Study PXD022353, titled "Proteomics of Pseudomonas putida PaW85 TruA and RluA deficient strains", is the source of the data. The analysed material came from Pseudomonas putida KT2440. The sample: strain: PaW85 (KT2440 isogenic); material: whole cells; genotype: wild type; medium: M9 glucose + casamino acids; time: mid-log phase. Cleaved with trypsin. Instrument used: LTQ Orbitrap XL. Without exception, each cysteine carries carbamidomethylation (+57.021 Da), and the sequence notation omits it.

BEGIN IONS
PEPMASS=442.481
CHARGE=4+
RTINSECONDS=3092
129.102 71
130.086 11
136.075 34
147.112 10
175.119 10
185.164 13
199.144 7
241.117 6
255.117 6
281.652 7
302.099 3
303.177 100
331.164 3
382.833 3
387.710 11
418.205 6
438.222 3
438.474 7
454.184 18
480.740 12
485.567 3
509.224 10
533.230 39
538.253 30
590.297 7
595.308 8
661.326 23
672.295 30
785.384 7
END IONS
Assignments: y1 +R = 175.119, y2 +Q = 303.177, y3 +D = 418.205, y4 +D = 533.230, y5 +K = 661.326, y5 2+ = 331.164, y6 2+ +L = 387.710, y8 2+ +GE = 480.740, y9 2+ +D = 538.253, y12 3+ +HEL = 485.567, b5-NH3 2+ = 281.652, parent-NH3 4+ = 438.222, DGE internal = 302.099, parent-NH3 4+ 13C = 438.474
Match: KLAHELDGELKDDQR (firm)
PTMs: none
Chemical formula: C74H123N23O27
Calculated monoisotopic mass: 1765.8959 Da
Share of listed intensity explained: 52%
Bonds covered: 9 of 14
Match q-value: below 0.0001
From protein: Cell division protein ZipA (zipA, A0A2S3WC84)
Protein positions: 254-268
Precursor neutral mass: 1765.895 Da